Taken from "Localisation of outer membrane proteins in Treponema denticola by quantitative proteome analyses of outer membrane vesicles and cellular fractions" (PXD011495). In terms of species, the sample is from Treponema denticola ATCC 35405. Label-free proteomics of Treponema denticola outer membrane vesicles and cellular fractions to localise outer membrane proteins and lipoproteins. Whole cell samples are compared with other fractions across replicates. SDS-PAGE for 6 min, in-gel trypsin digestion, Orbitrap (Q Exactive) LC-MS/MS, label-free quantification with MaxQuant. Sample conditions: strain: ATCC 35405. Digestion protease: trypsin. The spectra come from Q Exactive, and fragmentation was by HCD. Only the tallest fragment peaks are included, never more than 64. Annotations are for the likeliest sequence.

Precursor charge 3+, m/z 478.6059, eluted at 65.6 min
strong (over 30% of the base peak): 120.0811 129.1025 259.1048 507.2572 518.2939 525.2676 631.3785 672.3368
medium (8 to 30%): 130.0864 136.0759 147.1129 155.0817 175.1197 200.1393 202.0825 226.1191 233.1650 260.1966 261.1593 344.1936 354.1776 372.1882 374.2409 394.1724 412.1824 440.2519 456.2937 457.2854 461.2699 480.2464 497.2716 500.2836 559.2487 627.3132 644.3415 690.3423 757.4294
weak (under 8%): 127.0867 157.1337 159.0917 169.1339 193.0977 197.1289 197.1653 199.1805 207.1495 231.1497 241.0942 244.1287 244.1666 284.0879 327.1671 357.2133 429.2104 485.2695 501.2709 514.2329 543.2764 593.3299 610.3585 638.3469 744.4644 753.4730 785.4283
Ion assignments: 147.11: y1, 260.20: y2, 374.24: y3, 461.27: y4, 518.29: y5, 631.38: y6, 744.46: y7, 543.28: b5, 690.34: b6, 644.34: b12^2, 129.10: y1-H2O, 130.09: y1-NH3, 357.21: y3-NH3, 500.28: y5-H2O, 501.27: y5-NH3, 284.09: b3-H2O, 412.18: b4-H2O, 525.27: b5-H2O, 672.34: b6-H2O, 785.43: b7-H2O, 202.08: internal-SN, 233.17: internal-LF-CO, 241.09: internal-GSN-H2O, 244.13: internal-DK, 259.10: internal-GSN, 261.16: internal-LF, 372.19: internal-IGSN, 120.08: Imm-F
Best match: EGDKLFLIGSNIK
Conf.: 99%
Monoisotopic mass: 1432.7926 Da; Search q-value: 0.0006; Observed mass: 1432.796 Da; Order not fixed by the main ion series: E1-L5